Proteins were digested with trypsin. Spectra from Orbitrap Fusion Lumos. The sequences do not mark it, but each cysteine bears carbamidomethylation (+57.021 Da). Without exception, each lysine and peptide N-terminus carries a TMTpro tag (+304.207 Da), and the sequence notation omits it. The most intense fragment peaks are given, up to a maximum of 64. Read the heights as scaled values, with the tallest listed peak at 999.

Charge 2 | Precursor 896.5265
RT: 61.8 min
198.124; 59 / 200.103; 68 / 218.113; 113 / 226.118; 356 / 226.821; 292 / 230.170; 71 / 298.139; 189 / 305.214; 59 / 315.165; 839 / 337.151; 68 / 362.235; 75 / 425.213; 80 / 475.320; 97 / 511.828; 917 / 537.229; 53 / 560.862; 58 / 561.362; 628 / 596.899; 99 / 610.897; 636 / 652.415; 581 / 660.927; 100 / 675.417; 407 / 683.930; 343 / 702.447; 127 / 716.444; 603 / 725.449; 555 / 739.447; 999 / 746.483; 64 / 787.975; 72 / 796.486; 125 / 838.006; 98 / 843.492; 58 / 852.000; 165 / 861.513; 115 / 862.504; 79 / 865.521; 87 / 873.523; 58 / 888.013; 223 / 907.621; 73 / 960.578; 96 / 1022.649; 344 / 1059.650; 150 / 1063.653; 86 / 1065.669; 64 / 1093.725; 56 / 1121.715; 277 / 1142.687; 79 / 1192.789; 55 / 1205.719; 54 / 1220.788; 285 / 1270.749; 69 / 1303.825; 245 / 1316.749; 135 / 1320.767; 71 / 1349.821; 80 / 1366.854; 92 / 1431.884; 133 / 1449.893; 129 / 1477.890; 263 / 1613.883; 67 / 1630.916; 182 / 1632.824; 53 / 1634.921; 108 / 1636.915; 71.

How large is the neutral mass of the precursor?
(m/z − 1.00728) × 2 = 1791.038 Da.

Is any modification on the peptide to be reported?
Yes - formylation on T7.

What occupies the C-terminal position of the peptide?
Alanine, i.e. A.

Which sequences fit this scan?
GIKDVVT[+27.9949]QPQA [0.90]

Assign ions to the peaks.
{"198.12": "int QP-CO", "200.10": "y2-H2O+", "218.11": "y2+", "226.12": "int QP", "298.14": "y3-NH3+", "305.21": "intact tag", "315.17": "y3+", "362.24": "b1+", "425.21": "y4-H2O+", "475.32": "b2+", "561.36": "b5++", "610.90": "b6++", "675.42": "b7++", "739.45": "b8++", "787.98": "b9++", "843.49": "b10-NH3++", "852.00": "b10++", "888.01": "prec-NH3++", "907.62": "b3+", "1022.65": "b4+", "1093.73": "a5+", "1121.72": "b5+", "1192.79": "a6+", "1220.79": "b6+", "1349.82": "b7+", "1449.89": "a8+", "1477.89": "b8+"}

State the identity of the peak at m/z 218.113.
The peak at m/z 218.113 comes from y2+, that is, the last 2 residues (QA), charge 1+.